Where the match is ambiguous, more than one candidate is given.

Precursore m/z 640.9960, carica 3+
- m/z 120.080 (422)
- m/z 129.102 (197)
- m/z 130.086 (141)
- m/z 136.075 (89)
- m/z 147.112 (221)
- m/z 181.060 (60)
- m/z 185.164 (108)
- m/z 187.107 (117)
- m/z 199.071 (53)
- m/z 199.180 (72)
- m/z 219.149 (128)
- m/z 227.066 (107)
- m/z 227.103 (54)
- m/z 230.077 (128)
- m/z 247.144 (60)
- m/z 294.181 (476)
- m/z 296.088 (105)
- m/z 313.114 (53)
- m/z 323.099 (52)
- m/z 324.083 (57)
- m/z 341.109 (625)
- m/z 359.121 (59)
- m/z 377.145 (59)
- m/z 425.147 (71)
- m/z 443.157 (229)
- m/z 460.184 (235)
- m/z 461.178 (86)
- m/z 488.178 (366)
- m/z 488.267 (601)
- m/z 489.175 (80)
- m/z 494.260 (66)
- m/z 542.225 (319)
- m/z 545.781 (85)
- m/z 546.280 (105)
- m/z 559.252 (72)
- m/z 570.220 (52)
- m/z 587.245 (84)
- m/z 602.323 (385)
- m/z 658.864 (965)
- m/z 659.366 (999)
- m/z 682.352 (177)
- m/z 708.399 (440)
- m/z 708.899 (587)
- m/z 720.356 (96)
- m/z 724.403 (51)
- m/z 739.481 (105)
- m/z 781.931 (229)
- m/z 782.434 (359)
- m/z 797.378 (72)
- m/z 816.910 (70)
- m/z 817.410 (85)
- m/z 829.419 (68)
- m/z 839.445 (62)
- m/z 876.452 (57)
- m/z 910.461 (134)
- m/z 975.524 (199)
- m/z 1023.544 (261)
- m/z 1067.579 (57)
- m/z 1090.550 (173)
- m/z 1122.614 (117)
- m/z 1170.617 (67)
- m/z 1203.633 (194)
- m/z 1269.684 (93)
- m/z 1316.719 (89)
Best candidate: ENN[Deamidated]FVILDVRPEAEFK [medium, 75%]; alternatively EN[Deamidated]NFVILDVRPEAEFK [very low, 20%]
The fragments leave the site open.
Taxon: Pisum sativum; Neutral mass: 1919.966 Da
Peak assignments (best match): 147.112 y1; 294.181 y2; 494.260 y4; 720.356 y6; 876.452 y7; 975.524 y8; 488.267 y8(2+); 1090.550 y9; 545.781 y9(2+); 1203.633 y10; 602.323 y10(2+); 1316.719 y11; 658.864 y11(2+); 708.399 y12(2+); 781.931 y13(2+); 839.445 y14(2+); 359.121 b3; 129.102 y1-18; 130.086 y1-17; 227.066 b2-17; 341.109 b3-18; 488.178 b4-18; 587.245 b5-18; 219.149 int. FV-28; 227.103 int. PE; 230.077 int. NN[Deamidated]; 247.144 int. FV; 377.145 int. NN[Deamidated]F; 120.080 imm. F; 546.280 y9(2+) isotope; 659.366 y11(2+) isotope; 708.899 y12(2+) isotope; 782.434 y13(2+) isotope

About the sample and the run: Organism: Lathyrus oleraceus. Sample conditions: material: chloroplast membrane fraction; extract: sucrose gradient membrane fraction, in-gel tryptic digest. The protease used was trypsin. Note that the instrument was Orbitrap Eclipse.